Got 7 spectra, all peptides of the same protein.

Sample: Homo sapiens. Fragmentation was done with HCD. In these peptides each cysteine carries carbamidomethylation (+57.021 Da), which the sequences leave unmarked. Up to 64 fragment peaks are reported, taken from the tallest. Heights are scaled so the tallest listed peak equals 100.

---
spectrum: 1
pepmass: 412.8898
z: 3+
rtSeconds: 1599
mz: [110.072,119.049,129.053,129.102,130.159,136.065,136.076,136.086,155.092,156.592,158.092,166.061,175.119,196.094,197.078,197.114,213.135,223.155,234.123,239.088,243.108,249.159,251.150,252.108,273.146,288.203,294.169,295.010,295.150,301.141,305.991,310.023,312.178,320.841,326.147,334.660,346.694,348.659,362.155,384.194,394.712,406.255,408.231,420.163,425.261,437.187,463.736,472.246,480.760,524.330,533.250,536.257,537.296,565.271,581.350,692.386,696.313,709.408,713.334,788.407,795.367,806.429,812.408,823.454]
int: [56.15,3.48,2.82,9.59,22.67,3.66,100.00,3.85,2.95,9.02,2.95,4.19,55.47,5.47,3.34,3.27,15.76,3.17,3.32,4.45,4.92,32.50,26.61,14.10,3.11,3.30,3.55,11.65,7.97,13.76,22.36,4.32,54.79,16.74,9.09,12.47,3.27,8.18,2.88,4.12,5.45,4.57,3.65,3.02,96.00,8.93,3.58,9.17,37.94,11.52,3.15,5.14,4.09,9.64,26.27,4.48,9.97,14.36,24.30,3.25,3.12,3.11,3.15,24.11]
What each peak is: 110.072 imm(H), 136.076 imm(Y), 156.592 y2²⁺, 158.092 y1-NH3, 175.119 y1, 213.135 y3²⁺, 223.155 internal-LH-CO, 243.108 internal-NQ, 249.159 a2, 251.150 internal-LH, 252.108 internal-HN, 294.169 y2-H2O, 295.150 y2-NH3, 312.178 y2, 320.841 y8³⁺, 346.694 y6-NH3²⁺, 348.659 b6-NH3²⁺, 408.231 y3-NH3, 425.261 y3, 437.187 internal-HNQG, 472.246 y8-NH3²⁺, 480.760 y8²⁺, 524.330 y4, 537.296 y9²⁺, 581.350 y5, 692.386 y6-NH3, 696.313 b6-NH3, 709.408 y6, 713.334 b6, 806.429 y7-NH3, 812.408 b7, 823.454 y7
Matches: {"YLHNQGVIHR": "99%"}

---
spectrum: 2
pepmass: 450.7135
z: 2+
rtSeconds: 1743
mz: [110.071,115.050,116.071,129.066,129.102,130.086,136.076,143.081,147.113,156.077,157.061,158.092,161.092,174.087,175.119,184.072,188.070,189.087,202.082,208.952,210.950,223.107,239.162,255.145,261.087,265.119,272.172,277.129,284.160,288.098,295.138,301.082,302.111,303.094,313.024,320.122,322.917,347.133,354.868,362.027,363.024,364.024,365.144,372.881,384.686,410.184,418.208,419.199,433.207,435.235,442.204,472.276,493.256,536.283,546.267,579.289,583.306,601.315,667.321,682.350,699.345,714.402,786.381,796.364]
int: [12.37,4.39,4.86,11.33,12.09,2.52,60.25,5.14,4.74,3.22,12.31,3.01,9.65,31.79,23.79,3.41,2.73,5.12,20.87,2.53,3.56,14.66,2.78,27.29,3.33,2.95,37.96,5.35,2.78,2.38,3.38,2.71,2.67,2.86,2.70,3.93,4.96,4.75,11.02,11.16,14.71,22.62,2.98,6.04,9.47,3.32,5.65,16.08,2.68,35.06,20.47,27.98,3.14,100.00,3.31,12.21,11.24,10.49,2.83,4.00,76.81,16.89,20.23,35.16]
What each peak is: 136.076 imm(Y), 158.092 y1-NH3, 174.087 a2, 175.119 y1, 184.072 b2-H2O, 202.082 b2, 255.145 y2-NH3, 265.119 internal-YT, 272.172 y2, 347.133 b3-H2O, 365.144 b3, 384.686 y6-H2O²⁺, 418.208 y3-NH3, 435.235 y3, 442.204 prec-NH3²⁺, 536.283 y4, 699.345 y5, 786.381 y6
Matches: {"NSYTYPR": "99%"}

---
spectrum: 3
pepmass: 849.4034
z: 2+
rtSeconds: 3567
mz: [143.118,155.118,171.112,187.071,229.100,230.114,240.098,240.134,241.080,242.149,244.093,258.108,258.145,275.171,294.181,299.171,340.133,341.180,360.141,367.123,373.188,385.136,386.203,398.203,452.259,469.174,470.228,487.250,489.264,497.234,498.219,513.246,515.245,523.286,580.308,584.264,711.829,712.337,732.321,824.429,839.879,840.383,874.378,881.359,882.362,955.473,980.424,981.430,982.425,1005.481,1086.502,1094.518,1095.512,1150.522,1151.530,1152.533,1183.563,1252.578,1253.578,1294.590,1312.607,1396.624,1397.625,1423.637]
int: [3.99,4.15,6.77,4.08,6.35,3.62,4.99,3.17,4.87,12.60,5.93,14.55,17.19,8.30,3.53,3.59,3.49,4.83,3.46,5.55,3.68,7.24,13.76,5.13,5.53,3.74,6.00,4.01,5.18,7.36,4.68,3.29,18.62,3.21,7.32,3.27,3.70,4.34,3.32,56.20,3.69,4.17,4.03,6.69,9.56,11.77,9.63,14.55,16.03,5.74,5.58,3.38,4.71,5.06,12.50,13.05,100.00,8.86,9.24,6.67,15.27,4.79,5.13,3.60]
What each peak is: 143.118 internal-GL-CO, 171.112 internal-GL, 229.100 internal-PM, 230.114 internal-ASA, 240.098 internal-QE-H2O, 240.134 b3-H2O, 242.149 internal-LQ, 258.108 internal-QE, 258.145 b3, 294.181 y2, 299.171 internal-GLQ, 360.141 internal-PMM, 373.188 internal-PFGA, 386.203 b4, 487.250 a5, 497.234 b5-H2O, 498.219 b5-NH3, 515.245 b5, 523.286 y5, 580.308 y6, 711.829 y13-H2O²⁺, 712.337 y13-H2O²⁺ iso1, 824.429 y8, 874.378 b8, 955.473 y9, 1086.502 y10, 1183.563 y11, 1294.590 y12-H2O, 1312.607 y12, 1423.637 y13-NH3
Matches: {"SGLQEPMMPFGASAFK": "99%"}

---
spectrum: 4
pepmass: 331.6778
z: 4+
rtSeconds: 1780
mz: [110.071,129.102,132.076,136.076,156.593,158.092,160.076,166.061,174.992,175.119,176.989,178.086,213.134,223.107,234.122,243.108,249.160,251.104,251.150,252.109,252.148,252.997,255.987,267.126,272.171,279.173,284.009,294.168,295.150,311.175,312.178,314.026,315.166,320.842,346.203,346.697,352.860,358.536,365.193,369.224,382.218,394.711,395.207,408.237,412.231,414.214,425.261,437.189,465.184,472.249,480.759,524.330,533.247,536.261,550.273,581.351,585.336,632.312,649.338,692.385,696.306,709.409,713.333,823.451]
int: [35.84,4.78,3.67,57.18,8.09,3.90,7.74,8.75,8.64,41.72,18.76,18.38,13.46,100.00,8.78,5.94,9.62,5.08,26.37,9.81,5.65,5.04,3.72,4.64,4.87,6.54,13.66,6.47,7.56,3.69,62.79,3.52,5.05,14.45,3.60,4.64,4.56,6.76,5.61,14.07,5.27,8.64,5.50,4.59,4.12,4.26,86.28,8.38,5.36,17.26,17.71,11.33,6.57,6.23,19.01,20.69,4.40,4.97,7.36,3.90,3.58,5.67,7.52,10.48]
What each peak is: 110.071 imm(H), 136.076 imm(Y), 156.593 y2²⁺, 158.092 y1-NH3, 175.119 y1, 213.134 y3²⁺, 223.107 a2, 243.108 internal-NQ, 251.104 b2, 251.150 internal-LH, 252.109 internal-HN, 294.168 y2-H2O, 295.150 y2-NH3, 312.178 y2, 320.842 y8³⁺, 346.697 y6-NH3²⁺, 358.536 y9³⁺, 365.193 internal-LHN, 408.237 y3-NH3, 412.231 y7²⁺, 414.214 internal-YLH, 425.261 y3, 437.189 internal-HNQG, 472.249 y8-NH3²⁺, 480.759 y8²⁺, 524.330 y4, 581.351 y5, 692.385 y6-NH3, 709.409 y6, 823.451 y7
Matches: {"SYLHNQGVIHR": "99%"}

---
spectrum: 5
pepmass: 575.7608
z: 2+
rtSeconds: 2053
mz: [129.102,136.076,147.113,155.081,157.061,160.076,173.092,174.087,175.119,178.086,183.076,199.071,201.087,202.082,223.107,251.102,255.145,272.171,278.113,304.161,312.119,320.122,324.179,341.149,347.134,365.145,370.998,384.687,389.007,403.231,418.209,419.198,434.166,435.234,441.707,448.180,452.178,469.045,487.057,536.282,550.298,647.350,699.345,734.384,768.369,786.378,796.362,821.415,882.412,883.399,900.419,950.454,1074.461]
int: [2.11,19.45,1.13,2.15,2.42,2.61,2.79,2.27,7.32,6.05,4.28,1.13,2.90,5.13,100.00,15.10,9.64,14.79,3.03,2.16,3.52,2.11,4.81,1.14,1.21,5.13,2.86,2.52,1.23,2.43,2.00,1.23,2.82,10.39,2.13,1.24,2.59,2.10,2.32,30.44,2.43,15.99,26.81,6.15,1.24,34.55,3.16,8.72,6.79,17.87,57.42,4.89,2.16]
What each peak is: 136.076 imm(Y), 174.087 internal-NS-CO, 175.119 y1, 202.082 internal-NS, 223.107 a2, 251.102 b2, 255.145 y2-NH3, 272.171 y2, 278.113 internal-YN, 347.134 b3-H2O, 365.145 b3, 384.687 y6-H2O²⁺, 418.209 y3-NH3, 434.166 b4-H2O, 435.234 y3, 441.707 y7-H2O²⁺, 452.178 b4, 536.282 y4, 699.345 y5, 768.369 y6-H2O, 786.378 y6, 882.412 y7-H2O, 883.399 y7-NH3, 900.419 y7
Matches: {"SYNSYTYPR": "99%"}

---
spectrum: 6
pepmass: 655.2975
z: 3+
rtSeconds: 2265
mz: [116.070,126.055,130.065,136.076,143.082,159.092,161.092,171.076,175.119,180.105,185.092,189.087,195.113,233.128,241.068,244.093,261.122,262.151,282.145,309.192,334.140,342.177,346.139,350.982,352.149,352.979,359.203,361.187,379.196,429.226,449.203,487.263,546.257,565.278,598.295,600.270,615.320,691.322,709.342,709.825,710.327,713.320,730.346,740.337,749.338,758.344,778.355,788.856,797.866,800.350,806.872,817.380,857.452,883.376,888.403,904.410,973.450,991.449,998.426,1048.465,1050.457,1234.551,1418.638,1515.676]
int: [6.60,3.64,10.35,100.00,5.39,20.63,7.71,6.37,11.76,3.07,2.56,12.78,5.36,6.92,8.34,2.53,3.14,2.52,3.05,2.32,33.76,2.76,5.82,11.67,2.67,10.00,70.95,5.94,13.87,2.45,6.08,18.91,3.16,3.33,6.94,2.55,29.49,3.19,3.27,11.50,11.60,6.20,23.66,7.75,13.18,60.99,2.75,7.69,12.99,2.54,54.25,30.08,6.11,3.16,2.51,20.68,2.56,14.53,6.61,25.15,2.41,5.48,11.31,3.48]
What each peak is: 136.076 imm(Y), 159.092 imm(W), 161.092 a2, 171.076 b2-H2O, 175.119 y1, 180.105 y3²⁺, 185.092 internal-PS, 189.087 b2, 195.113 internal-PP, 233.128 internal-YP-CO, 244.093 internal-DQ, 261.122 internal-YP, 262.151 y2, 282.145 internal-PPS, 334.140 b3-H2O, 342.177 y3-NH3, 352.149 b3, 359.203 y3, 379.196 internal-PPPS, 449.203 b4, 487.263 y4, 546.257 b5, 565.278 internal-PPPSW, 598.295 y5-NH3, 615.320 y5, 709.825 y13²⁺, 710.327 y13²⁺ iso1, 713.320 y6-NH3, 730.346 b7, 749.338 y14-H2O²⁺, 758.344 y14²⁺, 797.866 y15-H2O²⁺, 800.350 y7-NH3, 806.872 y15²⁺, 817.380 y7, 888.403 y16²⁺, 904.410 y8, 973.450 b9, 991.449 y9, 1048.465 y10, 1234.551 b12, 1418.638 y13, 1515.676 y14
Matches: {"STYPPPSWGSSSDQQPSR": "99%"}

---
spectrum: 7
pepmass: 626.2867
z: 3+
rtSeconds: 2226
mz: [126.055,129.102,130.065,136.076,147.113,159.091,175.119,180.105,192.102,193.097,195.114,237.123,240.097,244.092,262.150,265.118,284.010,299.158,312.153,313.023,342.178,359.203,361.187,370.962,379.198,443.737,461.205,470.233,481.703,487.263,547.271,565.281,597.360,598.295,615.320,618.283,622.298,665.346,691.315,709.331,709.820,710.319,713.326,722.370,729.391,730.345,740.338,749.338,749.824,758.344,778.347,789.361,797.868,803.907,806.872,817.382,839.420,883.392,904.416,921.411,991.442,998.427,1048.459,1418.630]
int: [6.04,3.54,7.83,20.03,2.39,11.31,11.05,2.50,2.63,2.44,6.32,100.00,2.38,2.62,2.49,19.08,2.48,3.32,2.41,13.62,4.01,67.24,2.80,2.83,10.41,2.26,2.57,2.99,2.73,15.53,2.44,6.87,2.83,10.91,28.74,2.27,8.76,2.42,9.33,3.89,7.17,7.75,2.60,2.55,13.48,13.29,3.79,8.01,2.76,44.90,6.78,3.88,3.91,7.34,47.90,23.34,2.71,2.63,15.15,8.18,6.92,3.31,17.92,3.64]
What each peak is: 136.076 imm(Y), 159.091 imm(W), 175.119 y1, 180.105 y3²⁺, 195.114 internal-PP, 237.123 a2, 244.092 internal-DQ, 262.150 y2, 265.118 b2, 299.158 y5-H2O²⁺, 342.178 y3-NH3, 359.203 y3, 379.198 internal-PPPS, 470.233 y4-NH3, 487.263 y4, 598.295 y5-NH3, 615.320 y5, 622.298 internal-PPPSWG, 709.820 y13²⁺, 710.319 y13²⁺ iso1, 713.326 y6-NH3, 730.345 y6, 749.338 y14-H2O²⁺, 749.824 y14-NH3²⁺, 758.344 y14²⁺, 797.868 y15-H2O²⁺, 806.872 y15²⁺, 817.382 y7, 904.416 y8, 991.442 y9, 1048.459 y10, 1418.630 y13
Matches: {"TYPPPSWGSSSDQQPSR": "99%"}

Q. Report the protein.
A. Serine/threonine-protein kinase PAK 5 (PAK5, Q9P286).

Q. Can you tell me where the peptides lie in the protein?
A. SGLQEPMMPFGASAFK (290-305), SYNSYTYPR (312-320), NSYTYPR (314-320), STYPPPSWGSSSDQQPSR (409-426), TYPPPSWGSSSDQQPSR (410-426), SYLHNQGVIHR (557-567), YLHNQGVIHR (558-567).

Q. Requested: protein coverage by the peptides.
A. Sequence coverage is 8% (54 of 719 residues).